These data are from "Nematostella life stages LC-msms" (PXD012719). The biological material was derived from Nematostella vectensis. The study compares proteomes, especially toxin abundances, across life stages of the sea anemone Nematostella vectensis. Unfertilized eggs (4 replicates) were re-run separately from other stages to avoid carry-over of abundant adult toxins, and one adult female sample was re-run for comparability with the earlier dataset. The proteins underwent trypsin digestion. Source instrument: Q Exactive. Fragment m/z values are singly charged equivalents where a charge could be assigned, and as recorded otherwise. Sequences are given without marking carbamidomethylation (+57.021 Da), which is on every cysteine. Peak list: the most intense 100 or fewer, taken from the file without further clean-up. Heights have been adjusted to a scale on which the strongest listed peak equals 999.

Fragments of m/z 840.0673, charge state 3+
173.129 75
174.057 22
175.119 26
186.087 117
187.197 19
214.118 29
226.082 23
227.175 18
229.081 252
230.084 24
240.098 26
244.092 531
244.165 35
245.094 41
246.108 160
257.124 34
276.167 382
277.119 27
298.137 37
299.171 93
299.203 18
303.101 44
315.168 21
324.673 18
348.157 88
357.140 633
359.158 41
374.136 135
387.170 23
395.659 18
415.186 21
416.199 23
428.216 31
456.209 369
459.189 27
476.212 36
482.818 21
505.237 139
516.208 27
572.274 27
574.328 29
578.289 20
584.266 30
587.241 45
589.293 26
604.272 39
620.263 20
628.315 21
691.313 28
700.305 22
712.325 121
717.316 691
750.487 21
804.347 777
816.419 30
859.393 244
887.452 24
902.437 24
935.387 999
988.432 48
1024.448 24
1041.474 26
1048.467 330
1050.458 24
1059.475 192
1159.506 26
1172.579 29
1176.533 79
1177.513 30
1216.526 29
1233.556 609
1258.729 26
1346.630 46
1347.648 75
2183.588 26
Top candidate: (ac)-ADQVQQFEALIGQLMSPDNDTR, 99%
Theoretical neutral mass: 2517.1806 Da; Error: -0.2 ppm; Share of listed intensity explained: 84%; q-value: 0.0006; Source protein: Importin-5 (NEMVEDRAFT_v1g235624, A7SKV7); Location: 2-23; Residues whose order the peaks leave open: A1-D2, N19-D20
Marked peaks:
mz,ion
175.119,y1
186.087,int(GQ)
227.175,int(LI)
229.081,b2
230.084,b2 isotope
244.092,int(DQ)
245.094,int(DQ) isotope
257.124,int(QQ)
276.167,y2
277.119,int(FE)
299.171,int(IGQ)
348.157,int(FEA)
357.140,b3
359.158,y6 2+
428.216,a4
456.209,b4
459.189,y8-H2O 2+
476.212,int(QFEA)
505.237,y4
584.266,b5
620.263,y5
712.325,b6
717.316,y6
804.347,y7
859.393,b7
935.387,y8
988.432,b8
1041.474,b9-H2O
1048.467,y9
1059.475,b9
1159.506,y10-NH3
1176.533,y10
1216.526,y11-NH3
1233.556,y11
1346.630,y12